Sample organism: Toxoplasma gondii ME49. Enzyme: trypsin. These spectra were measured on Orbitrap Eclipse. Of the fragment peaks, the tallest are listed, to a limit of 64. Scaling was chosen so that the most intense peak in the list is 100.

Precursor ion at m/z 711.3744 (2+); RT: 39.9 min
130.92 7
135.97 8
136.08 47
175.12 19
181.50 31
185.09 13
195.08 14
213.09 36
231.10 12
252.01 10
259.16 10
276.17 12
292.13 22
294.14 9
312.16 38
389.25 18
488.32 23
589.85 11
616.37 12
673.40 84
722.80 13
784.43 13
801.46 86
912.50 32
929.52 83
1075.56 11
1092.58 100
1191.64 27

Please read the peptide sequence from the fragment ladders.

Precursor m/z 711.3744, charge 2+, neutral mass 1420.734 Da.

y-ion ladder, read starting at the C-terminus, from H2O plus a proton (19.018):
y1 175.12: +156.10 = R
y2 276.17: +101.05 = T
y3 389.25: +113.08 = L/I
y4 488.32: +99.07 = V
y5 616.37: +128.05 = Q
y6 673.40: +57.03 = G
y7 801.46: +128.06 = Q
y8 929.52: +128.06 = Q
y9 1092.58: +163.06 = Y
y10 1191.64: +99.06 = V
Gap from the last y ion to MH+: 230.10 = perhaps E + T, or M + V (order unknown)

That gives [230.10 Da]VYQQGQVLTR; these steps do not settle the rest. Read L as L or I.

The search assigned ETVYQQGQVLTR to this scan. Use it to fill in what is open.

- ET: calculated 230.090, observed 230.10
The whole peptide comes to 1420.731 Da, against 1420.734 measured.

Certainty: 99%
Labelled peaks:
175.12	y1+
276.17	y2+
389.25	y3+
488.32	y4+
616.37	y5+
673.40	y6+
801.46	y7+
929.52	y8+
1092.58	y9+
1191.64	y10+
231.10	b2+
784.43	y7-NH3+
912.50	y8-NH3+
1075.56	y9-NH3+
213.09	b2-H2O+
312.16	b3-H2O+
292.13	YQ internal
136.08	immonium Y